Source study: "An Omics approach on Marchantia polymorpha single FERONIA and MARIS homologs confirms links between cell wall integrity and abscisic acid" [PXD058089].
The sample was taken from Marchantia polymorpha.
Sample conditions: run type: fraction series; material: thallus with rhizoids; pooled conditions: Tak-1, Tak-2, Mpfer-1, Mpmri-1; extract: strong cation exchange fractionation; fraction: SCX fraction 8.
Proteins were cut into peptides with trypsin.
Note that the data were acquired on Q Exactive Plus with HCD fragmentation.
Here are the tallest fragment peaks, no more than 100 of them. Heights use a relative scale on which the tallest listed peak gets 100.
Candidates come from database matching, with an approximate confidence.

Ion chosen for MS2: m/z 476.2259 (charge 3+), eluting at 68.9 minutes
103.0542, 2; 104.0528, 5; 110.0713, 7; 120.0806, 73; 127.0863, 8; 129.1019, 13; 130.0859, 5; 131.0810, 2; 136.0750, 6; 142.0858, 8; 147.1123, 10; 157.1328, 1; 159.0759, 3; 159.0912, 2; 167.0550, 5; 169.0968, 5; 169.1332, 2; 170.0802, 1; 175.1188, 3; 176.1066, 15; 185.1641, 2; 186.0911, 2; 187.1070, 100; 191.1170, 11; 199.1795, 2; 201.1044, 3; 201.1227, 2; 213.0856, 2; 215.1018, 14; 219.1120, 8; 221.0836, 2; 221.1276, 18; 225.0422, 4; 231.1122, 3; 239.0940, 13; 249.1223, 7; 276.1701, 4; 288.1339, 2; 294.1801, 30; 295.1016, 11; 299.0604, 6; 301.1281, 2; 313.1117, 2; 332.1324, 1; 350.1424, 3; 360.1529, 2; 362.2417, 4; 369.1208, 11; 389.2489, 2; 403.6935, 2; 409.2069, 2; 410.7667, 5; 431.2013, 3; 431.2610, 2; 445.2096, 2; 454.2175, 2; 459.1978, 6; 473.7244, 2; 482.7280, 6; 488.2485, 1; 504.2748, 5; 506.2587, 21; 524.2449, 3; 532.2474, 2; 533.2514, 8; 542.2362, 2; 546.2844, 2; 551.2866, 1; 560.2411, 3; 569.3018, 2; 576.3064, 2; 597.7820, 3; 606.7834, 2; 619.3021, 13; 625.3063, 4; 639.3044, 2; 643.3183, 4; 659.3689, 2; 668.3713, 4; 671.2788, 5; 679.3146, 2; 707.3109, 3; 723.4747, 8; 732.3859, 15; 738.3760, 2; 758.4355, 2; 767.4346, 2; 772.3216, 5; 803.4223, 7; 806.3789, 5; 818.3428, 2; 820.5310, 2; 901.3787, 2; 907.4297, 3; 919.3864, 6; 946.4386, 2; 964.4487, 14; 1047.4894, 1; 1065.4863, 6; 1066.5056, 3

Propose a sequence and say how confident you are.
DVFTGTYHPDFK
Assignment confidence: 99%
Could also be: none

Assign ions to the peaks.
187.1070 a(2)+; 120.0806 immonium F; 294.1801 y(2)+; 506.2587 y(4)+; 221.1276 internal-FT-CO; 215.1018 b(2)+; 964.4487 y(8)+; 129.1019 y(1)-H2O+; 147.1123 y(1)+; 533.2514 y(9)++; 110.0713 immonium H; 249.1223 internal-FT; 482.7280 y(8)++; 459.1978 internal-GTYH; 136.0750 immonium Y; 1065.4863 y(9)+; 130.0859 y(1)-NH3+; 806.3789 y(6)+; 643.3183 y(5)+; 276.1701 y(2)-H2O+; 625.3063 y(5)-H2O+; 231.1122 internal-FT-H2O; 524.2449 y(9)-H2O++; 350.1424 internal-HPD; 597.7820 y(10)-H2O++; 907.4297 y(7)+; 159.0759 internal-TG; 409.2069 y(3)+; 606.7834 y(10)++; 301.1281 internal-YH; 473.7244 y(8)-H2O++; 946.4386 y(8)-H2O+; 213.0856 internal-PD; 403.6935 y(6)++; 360.1529 internal-PDF; 445.2096 b(4)-H2O+; 131.0810 internal-TG-CO; 454.2175 y(7)++; 488.2485 y(4)-H2O+; 1047.4894 y(9)-H2O+